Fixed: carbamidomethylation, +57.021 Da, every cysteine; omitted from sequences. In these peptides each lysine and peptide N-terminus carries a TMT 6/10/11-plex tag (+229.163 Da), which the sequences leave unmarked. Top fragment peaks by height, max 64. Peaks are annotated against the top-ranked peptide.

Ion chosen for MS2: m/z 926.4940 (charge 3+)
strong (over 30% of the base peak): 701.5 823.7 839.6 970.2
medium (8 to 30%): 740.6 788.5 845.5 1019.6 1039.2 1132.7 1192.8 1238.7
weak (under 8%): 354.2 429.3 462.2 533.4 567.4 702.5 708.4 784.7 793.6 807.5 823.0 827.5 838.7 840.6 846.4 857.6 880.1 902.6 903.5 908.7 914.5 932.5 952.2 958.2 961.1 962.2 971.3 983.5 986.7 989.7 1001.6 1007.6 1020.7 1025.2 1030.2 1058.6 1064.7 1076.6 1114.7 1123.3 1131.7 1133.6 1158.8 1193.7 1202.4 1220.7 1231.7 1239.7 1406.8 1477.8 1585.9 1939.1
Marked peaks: y_4+ = 462.2, y_5+ +A = 533.4, y_7+ +PA = 701.5, y_8+ +S = 788.5, y_9+ +G = 845.5, y_10+ +S = 932.5, y_11+ +S = 1019.6, y_12+ +L = 1132.7, y_13+ +V = 1231.7, y_16+ +PEQ = 1585.9, y_16++ = 793.6, y_17++ +Q = 857.6, y_19+ +PQ = 1939.1, y_19++ = 970.2, b_3+ +GAA = 429.3, b_6+ +PTL = 740.6, b_7+ +V = 839.6, b_9+ +PQ = 1064.7, b_10+ +Q = 1192.8, b_14++ = 823.7, b_15++ +L = 880.1, b_19++ = 1039.2, b_21++ +PA = 1123.3, b_22++ +A = 1158.8, y_11-H2O+ = 1001.6, y_19-H2O++ = 961.1, b_18-H2O++ = 986.7, b_19-H2O++ = 1030.2, a_8+ = 908.7, y_7+ iso1 = 702.5, b_7+ iso1 = 840.6, y_9+ iso1 = 846.4, y_11+ iso1 = 1020.7, y_12+ iso1 = 1133.6, b_10+ iso1 = 1193.7
Candidates:
1) GAAPTLVPQQPEQVLSSGSPAASEAR - 99%
Modifications: only the fixed ones; Monoisotopic mass: 2776.4558 Da; Precursor error: +1.6 ppm; Share of listed intensity explained: 83%; Cleavages seen: 14 of 25; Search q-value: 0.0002; Taxon: Homo sapiens; Precursor neutral mass: 2776.460 Da

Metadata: The sample comes from Homo sapiens. Experimental condition: run type: fraction series; strain: Jurkat; material: cells; health: T-cell acute lymphoblastic leukemia cell line; time: 4 hours; tmt channels: vehicle (DMSO) x3, ALV1 1 µM, ALV2 1 µM; fraction: 18. Peptides were produced with trypsin as the protease. The fragmentation method was CID, and the measurements were made on Orbitrap Fusion Lumos. The fragment scans are low resolution (about ±0.5 m/z).